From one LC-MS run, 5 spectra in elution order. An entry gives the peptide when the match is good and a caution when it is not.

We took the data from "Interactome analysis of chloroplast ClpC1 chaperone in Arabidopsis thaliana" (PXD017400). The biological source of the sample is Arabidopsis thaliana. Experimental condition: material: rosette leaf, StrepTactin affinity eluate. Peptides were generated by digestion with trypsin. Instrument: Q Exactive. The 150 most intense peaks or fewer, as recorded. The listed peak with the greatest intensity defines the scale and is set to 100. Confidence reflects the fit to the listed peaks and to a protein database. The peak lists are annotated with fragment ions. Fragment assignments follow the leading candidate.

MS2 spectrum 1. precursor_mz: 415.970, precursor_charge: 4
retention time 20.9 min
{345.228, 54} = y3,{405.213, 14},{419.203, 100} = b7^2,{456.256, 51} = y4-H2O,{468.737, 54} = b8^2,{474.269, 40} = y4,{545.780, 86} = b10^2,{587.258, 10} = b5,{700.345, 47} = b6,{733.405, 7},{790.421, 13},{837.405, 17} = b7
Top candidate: (cam)-YHASAIHVPGPEVAR
Estimated probability: 0.40
Other candidates: YH(cam)ASAIHVPGPEVAR (prob. 0.25); something else (prob. 0.35)
Positional isomers that this scan does not fully resolve.

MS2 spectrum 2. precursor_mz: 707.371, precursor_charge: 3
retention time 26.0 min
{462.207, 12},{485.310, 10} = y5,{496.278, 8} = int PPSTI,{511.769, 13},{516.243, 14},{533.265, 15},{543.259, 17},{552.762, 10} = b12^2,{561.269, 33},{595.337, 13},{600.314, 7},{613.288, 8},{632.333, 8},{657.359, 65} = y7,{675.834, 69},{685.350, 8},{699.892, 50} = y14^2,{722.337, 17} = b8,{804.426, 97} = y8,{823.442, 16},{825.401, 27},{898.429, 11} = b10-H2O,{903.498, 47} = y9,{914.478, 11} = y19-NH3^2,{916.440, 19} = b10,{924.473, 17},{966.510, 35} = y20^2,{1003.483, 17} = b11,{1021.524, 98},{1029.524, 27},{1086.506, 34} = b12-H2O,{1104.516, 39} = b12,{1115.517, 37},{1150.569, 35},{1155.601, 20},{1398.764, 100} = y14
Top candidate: TSSGSSSKPPSTIVFGN(deam)AAVPK
Estimated probability: 0.85
Other candidates: something else (prob. 0.15)
Calculated mass: 2119.0797 Da

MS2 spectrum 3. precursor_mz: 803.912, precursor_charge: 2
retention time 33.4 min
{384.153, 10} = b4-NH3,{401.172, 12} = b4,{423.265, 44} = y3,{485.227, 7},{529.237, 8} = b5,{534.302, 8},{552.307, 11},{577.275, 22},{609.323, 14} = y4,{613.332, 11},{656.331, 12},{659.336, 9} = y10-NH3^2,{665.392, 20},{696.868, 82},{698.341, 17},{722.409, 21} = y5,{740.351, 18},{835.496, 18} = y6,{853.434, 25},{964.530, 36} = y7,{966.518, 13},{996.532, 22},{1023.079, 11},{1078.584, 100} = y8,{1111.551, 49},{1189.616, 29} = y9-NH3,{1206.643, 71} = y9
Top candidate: SANQQNEILE(cam)YLK
Estimated probability: 0.70
Other candidates: something else (prob. 0.30)

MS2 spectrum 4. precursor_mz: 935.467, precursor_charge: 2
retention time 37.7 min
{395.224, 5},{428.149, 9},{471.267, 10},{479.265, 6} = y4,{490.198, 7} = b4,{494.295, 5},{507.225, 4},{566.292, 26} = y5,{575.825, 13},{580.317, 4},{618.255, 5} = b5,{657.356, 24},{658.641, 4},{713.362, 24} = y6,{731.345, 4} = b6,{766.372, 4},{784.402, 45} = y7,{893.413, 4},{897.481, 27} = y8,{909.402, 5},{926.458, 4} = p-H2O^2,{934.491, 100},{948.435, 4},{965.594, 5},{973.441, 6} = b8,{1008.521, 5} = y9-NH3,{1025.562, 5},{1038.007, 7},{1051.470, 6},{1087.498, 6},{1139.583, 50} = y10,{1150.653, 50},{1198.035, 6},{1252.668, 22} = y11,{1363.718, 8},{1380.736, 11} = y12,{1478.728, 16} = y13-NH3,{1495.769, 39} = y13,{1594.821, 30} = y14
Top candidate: TC(pam)VDQLNQIAFSFNAK
Estimated probability: 0.75
Other candidates: something else (prob. 0.25)

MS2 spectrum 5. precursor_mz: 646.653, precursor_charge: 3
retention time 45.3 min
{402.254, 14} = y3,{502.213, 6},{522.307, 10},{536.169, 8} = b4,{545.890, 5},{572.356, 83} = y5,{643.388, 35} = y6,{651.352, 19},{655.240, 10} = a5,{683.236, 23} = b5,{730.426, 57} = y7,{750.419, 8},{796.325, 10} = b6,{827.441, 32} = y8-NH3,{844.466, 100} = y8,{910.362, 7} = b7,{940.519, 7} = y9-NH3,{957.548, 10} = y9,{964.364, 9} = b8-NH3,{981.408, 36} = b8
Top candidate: SDDW(diox)FLNALNSAGLLNR
Estimated probability: 0.85
Other candidates: something else (prob. 0.15)
Calculated mass: 1936.9279 Da